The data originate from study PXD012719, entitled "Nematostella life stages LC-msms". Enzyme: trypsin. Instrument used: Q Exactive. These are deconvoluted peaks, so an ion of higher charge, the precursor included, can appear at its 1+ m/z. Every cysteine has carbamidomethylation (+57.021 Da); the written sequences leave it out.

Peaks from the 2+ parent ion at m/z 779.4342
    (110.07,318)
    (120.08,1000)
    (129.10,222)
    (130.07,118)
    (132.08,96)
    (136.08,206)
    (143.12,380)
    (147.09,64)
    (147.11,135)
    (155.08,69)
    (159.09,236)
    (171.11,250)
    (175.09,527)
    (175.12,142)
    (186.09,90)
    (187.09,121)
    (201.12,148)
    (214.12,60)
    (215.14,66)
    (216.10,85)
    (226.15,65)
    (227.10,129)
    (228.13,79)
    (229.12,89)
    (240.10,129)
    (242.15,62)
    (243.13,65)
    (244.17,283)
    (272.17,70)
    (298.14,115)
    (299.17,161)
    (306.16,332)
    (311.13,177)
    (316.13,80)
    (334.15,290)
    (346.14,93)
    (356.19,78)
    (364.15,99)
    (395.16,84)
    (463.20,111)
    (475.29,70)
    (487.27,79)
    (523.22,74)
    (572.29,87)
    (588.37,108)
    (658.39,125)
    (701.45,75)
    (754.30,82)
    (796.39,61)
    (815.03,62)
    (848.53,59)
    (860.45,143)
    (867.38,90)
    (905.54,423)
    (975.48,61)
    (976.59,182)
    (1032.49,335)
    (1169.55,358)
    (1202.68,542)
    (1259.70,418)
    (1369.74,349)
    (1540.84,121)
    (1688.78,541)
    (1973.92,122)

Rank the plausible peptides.
* GIQGPEAGFILNTLK (prob. 99%)

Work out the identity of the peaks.
mz,ion
120.08,Imm-F
129.10,y1-H2O
143.12,a2
147.11,y1
171.11,b2
298.14,internal PEA
299.17,b3
356.19,b4
475.29,y4
588.37,y5
701.45,y6
848.53,y7
905.54,y8
976.59,y9
1202.68,y11
1259.70,y12
1369.74,y13-H2O

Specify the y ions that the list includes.
y1, y4, y5, y6, y7, y8, y9, y11 and y12.

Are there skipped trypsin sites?
No missed sites.

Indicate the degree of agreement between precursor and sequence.
Expected m/z 779.4354; deviation -1.5 ppm.

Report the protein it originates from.
Carboxylic ester hydrolase (NEMVEDRAFT_v1g244109, A7SBE0), residues 464 to 478.